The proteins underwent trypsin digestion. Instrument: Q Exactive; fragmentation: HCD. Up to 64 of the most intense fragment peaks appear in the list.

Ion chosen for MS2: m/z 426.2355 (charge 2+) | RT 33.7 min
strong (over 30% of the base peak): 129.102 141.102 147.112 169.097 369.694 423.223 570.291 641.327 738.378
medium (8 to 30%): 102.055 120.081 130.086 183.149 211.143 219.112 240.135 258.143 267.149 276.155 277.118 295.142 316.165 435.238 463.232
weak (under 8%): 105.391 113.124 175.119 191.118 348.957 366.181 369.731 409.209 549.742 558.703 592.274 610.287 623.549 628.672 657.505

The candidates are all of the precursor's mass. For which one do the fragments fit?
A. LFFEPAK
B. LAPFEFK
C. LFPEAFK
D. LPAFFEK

D, which is LPAFFEK.

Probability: 99%
Marked peaks: imm(E) = 102.055 | imm(F) = 120.081 | y1-H2O = 129.102 | y1-NH3 = 130.086 | PA-CO internal = 141.102 | y1 = 147.112 | PA internal = 169.097 | a2 = 183.149 | AF-CO internal = 191.118 | b2 = 211.143 | AF internal = 219.112 | y2-H2O = 258.143 | FF-CO internal = 267.149 | y2 = 276.155 | FE internal = 277.118 | FF internal = 295.142 | PAF internal = 316.165 | AFF internal = 366.181 | y6(2+) = 369.694 | y3 = 423.223 | PAFF internal = 463.232 | y4 = 570.291 | PAFFE internal = 592.274 | y5 = 641.327 | y6 = 738.378